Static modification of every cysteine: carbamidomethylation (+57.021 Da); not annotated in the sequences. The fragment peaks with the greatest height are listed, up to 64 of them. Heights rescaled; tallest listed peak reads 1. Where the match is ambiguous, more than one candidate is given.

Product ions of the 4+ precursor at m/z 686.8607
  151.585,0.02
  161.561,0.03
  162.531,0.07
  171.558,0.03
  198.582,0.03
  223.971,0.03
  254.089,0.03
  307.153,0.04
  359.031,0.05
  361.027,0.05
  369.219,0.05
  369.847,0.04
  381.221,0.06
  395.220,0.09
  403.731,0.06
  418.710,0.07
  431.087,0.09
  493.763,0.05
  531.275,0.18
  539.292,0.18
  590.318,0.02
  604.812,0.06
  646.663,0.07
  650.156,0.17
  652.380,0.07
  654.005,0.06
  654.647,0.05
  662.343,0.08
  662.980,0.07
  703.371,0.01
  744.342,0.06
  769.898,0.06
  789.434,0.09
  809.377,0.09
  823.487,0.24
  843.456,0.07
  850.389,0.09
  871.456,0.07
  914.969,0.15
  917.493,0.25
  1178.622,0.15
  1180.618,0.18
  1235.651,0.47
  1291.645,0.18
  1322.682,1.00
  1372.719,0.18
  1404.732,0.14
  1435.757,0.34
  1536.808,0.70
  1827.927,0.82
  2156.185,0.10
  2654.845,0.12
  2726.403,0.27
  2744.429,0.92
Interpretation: APVRN[Deamidated]LHQSGFTLSGPEEAPVRPAGR
Conf.: probable
Next best: n/a
Modifications: deamidation on N5
Elemental formula: C119H190N38O37
Share of listed intensity explained: 71%
Bond coverage: 11 of 25
Precursor neutral mass: 2743.414 Da
Peak labels: 823.487 [y8] | 1178.622 [y11] | 1235.651 [y12] | 1322.682 [y13] | 1435.757 [y14] | 1536.808 [y15] | 1827.927 [y18] | 539.292 [b5] | 652.380 [b6] | 789.434 [b7] | 395.220 [b7++] | 917.493 [b8] | 531.275 [b10++] | 604.812 [b11++] | 403.731 [y8-NH3++] | 493.763 [b9-H2O++] | 1291.645 [b12-H2O] | 1404.732 [b13-H2O] | 703.371 [b13-NH3++] | 1372.719 [precursor++] | 2744.429 [precursor]

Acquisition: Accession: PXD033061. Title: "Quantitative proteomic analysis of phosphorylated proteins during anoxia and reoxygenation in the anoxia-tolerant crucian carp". The specimen is from Carassius carassius. Digestion was done with trypsin. Spectra were acquired on Q Exactive.